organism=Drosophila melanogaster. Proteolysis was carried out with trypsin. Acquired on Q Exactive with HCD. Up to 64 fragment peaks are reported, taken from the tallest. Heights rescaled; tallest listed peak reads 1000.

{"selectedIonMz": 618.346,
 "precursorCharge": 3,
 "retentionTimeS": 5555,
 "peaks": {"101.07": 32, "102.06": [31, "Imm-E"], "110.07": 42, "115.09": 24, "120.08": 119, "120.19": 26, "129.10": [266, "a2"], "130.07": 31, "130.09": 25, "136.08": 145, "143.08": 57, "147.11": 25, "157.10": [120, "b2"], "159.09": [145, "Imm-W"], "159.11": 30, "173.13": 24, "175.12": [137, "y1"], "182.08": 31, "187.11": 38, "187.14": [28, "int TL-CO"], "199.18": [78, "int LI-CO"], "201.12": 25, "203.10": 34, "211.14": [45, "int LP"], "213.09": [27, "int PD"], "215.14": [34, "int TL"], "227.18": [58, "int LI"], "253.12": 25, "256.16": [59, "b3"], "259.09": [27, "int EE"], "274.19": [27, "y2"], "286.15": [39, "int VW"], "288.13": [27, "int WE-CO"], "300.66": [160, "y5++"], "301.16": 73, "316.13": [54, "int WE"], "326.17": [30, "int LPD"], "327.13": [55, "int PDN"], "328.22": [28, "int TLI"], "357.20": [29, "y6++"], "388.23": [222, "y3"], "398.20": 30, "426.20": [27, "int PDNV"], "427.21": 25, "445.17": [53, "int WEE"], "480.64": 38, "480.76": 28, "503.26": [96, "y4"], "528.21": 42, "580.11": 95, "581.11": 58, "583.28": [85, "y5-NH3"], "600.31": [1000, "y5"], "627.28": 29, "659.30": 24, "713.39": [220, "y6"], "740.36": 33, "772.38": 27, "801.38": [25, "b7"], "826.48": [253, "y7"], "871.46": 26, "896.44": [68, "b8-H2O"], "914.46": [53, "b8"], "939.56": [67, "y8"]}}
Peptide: GVVWEETLILLPDNVR
Estimated probability: 99%
Modifications: none
Elemental formula: C85H137N21O25
Matched intensity: 74%
Backbone bonds with an ion: 11 of 15
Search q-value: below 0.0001
Organism: Drosophila melanogaster